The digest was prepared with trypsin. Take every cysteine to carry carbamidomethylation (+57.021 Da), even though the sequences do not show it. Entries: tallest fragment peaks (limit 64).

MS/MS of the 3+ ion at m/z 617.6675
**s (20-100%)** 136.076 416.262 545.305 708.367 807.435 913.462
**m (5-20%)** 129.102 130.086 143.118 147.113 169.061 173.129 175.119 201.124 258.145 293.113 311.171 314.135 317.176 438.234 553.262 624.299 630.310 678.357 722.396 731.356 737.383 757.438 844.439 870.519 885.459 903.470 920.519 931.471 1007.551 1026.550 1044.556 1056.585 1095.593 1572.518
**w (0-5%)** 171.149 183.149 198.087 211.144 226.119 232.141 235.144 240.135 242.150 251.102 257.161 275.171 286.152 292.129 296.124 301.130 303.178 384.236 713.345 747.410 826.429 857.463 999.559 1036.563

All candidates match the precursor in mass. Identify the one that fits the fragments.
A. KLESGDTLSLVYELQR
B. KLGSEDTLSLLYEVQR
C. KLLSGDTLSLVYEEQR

A.

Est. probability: 98%
Matched peaks:
immonium Y	136.076
int. LS-CO	173.129
y_1	175.119
int. LS	201.124
int. LQ	242.150
b_5++	258.145
y_2-NH3	286.152
int. YE	293.113
y_2	303.178
y_3	416.262
y_4	545.305
b_6	630.310
y_5	708.367
b_7-H2O	713.345
b_7	731.356
y_6	807.435
b_8-H2O	826.429
b_8	844.439
b_9-H2O	913.462
y_7	920.519
b_9	931.471
y_8	1007.551
b_10-H2O	1026.550
b_10	1044.556